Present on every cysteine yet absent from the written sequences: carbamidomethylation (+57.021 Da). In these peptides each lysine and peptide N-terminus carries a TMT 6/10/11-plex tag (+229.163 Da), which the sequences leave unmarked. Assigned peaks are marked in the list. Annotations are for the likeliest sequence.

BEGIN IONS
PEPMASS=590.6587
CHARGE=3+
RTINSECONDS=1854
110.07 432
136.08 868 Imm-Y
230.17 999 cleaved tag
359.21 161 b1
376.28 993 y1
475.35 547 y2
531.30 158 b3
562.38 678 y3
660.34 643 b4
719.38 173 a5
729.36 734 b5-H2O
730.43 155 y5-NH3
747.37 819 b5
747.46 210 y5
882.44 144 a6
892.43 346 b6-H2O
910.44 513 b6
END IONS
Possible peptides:
  ETAESYLGQSVK (firm, 99%)
Modifications: only the fixed ones
Calculated mass: 1768.9613 Da
Share of listed intensity explained: 95%
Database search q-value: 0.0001
Taxon: Danio rerio
Observed mass: 1768.954 Da
Stretches of unproven order: T2-A3, G8-Q9

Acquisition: The analysed material came from Danio rerio. Tissue homogenized in urea/thiourea/CHAPS/TEAB; TCEP reduction, iodoacetamide alkylation, overnight trypsin digestion; TMT-6plex labelling and pooling; nanoLC gradient 5–95% acetonitrile, data-dependent acquisition on Q Exactive. Recorded for this sample: material: liver; time: 21 days exposure. Digestion enzyme: trypsin. The instrument used was Q Exactive.